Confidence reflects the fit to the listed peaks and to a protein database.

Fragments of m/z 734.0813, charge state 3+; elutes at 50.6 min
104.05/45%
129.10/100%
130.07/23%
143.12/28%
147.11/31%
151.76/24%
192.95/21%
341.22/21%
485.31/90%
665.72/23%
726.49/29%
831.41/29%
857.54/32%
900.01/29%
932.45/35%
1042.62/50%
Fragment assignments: 147.11 [y1 +K]; 485.31 [y4 +PLQ]; 726.49 [y6 +IK]; 857.54 [y7 +M]; 1042.62 [y9 +NA]; 900.01 [y15 2+]; 831.41 [b7]; 932.45 [b8 +T]; 129.10 [y1-H2O]; 341.22 [int LLN]; 104.05 [imm(M)]
ID: AAMKGWWTLLNAMIKPLQK
Estimated probability: 90%
PTMs: none; Theoretical neutral mass: 2199.2061 Da; Precursor error: +7.3 ppm; Intensity explained: 81%; Neutral mass: 2199.222 Da

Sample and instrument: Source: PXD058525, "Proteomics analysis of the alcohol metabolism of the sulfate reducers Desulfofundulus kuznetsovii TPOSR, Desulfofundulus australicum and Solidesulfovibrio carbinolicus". Experimental condition: material: cells; genotype: wild type; treatment: electron donor: methanol; dose: 20 mM; medium: sulfate basal medium with cobalt and vitamin B12; time: mid-exponential phase. Protease: trypsin. The mass spectrometer used was Orbitrap Exploris 480, with HCD as the fragmentation method.